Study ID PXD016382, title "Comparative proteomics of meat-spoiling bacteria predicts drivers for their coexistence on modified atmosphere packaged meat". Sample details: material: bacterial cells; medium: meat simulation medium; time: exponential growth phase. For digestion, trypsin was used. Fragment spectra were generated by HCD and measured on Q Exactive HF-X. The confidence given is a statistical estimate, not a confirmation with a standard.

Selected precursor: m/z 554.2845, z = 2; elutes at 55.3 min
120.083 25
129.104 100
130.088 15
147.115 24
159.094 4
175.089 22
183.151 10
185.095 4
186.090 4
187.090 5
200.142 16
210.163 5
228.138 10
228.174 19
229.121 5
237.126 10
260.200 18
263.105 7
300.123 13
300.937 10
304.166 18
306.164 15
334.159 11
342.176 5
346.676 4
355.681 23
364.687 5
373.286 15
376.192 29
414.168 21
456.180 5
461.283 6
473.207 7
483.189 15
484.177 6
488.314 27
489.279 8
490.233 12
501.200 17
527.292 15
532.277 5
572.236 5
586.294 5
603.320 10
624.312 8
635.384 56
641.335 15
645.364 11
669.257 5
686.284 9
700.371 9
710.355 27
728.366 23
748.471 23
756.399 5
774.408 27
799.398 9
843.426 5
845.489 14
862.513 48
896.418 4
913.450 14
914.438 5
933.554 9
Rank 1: FWEILDER
Certainty: highly likely, 90%
Formula: C52H74N12O15; Theoretical neutral mass: 1106.5397 Da; Matched intensity: 13%; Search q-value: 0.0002; Measured neutral mass: 1106.554 Da; Residues whose order the peaks leave open: F1-W2, L5-D6, E7-R8
Fragment matches:
- 774.408: y6
- 120.083: imm. F
- 304.166: y2
- 306.164: a2
- 645.364: y5
- 334.159: b2
- 532.277: y4
- 756.399: y6-H2O
- 159.094: imm. W
Probable co-eluting peptide: KVPSDNSANLFDLIK, 3+, precursor 554.31. Ions: y1 147.115, b2 228.174, y2 260.200, y3 373.286, y4 488.314, b5 527.292, y5 635.384, b6 641.335, b7 728.366, y6 748.471, y7 862.513, b9 913.450, y8 933.554